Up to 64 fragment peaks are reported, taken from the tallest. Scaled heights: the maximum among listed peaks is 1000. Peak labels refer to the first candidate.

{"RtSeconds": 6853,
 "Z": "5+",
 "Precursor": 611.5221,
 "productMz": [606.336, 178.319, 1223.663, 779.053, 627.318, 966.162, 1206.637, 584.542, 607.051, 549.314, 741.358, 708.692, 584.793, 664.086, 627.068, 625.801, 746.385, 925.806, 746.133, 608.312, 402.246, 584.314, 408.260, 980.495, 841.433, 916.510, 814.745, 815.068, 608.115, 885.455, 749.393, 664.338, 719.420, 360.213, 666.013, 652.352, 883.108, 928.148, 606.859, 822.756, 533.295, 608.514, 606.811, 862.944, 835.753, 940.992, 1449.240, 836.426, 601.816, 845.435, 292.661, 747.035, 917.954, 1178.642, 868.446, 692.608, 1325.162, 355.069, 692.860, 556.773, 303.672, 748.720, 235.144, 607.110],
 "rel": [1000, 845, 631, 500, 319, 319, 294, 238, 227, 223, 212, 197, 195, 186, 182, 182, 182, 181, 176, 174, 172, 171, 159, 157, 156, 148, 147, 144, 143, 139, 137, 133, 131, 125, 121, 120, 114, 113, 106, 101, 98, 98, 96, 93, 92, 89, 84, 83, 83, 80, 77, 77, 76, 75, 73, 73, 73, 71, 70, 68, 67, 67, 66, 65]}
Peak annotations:
235.144 → a2
303.672 → y5++
360.213 → y6++
402.246 → y3
408.260 → c3
533.295 → z4
549.314 → y4
584.793 → b11-NH3++
601.816 → c11++
606.336 → y5
608.115 → precursor-NH3^5
608.312 → precursor-NH3^5 M+1
608.514 → precursor-NH3^5 M+2
652.352 → y11++
708.692 → c19+++
719.420 → y6
741.358 → b20+++
747.035 → c20+++
779.053 → b21+++
835.753 → b23+++
841.433 → c23+++
883.108 → z24+++
885.455 → c8
925.806 → z25+++
928.148 → c25+++
940.992 → c17++
966.162 → c26+++
980.495 → b18-H2O++
Possible identities:
* VYKDAPHGFAVTHAQQLNEDLLGFLNR (0.90)
Elemental formula: C138H209N39O40; Calculated monoisotopic mass: 3052.5519 Da; Share of listed intensity explained: 47%; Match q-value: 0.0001; Order not shown by the fragments: V1-Y2, D4-G8, F9-V11, T12-Q16, N18-E19

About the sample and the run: Sample conditions: organism: Homo sapiens; method: Orbitrap Fusion Lumos, trypsin digest, EThcD. The sample was digested using trypsin. Frag. method: EThcD.